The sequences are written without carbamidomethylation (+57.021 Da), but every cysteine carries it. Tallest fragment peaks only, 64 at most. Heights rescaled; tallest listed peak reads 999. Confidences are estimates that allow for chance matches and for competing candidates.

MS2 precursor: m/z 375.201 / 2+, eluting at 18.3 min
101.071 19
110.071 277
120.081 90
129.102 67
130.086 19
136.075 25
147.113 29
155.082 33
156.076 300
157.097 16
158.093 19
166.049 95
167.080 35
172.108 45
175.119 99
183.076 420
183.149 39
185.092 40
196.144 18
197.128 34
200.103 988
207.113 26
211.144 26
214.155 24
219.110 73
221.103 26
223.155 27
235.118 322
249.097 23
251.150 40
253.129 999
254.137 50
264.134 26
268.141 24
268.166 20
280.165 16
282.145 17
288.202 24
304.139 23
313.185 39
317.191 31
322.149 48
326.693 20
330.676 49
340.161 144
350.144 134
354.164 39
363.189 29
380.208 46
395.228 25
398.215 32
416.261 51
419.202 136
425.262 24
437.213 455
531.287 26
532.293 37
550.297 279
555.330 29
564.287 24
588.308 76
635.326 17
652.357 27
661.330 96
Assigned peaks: Q immonium at 101.071, H immonium at 110.071, y1 at 156.076, internal PS-CO at 157.097, internal PS-H2O at 167.080, a2 at 172.108, b2-NH3 at 183.076, internal LP-CO at 183.149, internal PS at 185.092, b2 at 200.103, internal LP at 211.144, y4^2 at 219.110, y2-H2O at 235.118, y2 at 253.129, y2 M+1 at 254.137, internal PSP-H2O at 264.134, internal PSP at 282.145, b3 at 313.185, y3-H2O at 322.149, y6-H2O^2 at 330.676, y3 at 340.161, internal LPSP at 395.228, y4-H2O at 419.202, y4 at 437.213, y5 at 550.297, y6-NH3 at 661.330
Hits:
#1 AQLPSPH 99%
Molecular formula: C33H52N10O10 | Explained intensity: 77% | Bond coverage: 5 of 6 | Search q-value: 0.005 | Observed mass: 748.387 Da | Cleavage: one end was not made by the enzyme | Stretches of unproven order: A1-Q2

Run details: Recorded for this sample: run type: standard; material: synthetic tryptic peptide pool. Instrument: Orbitrap Fusion ETD; fragmentation: HCD. No biological sample was used; the peptides were synthesised.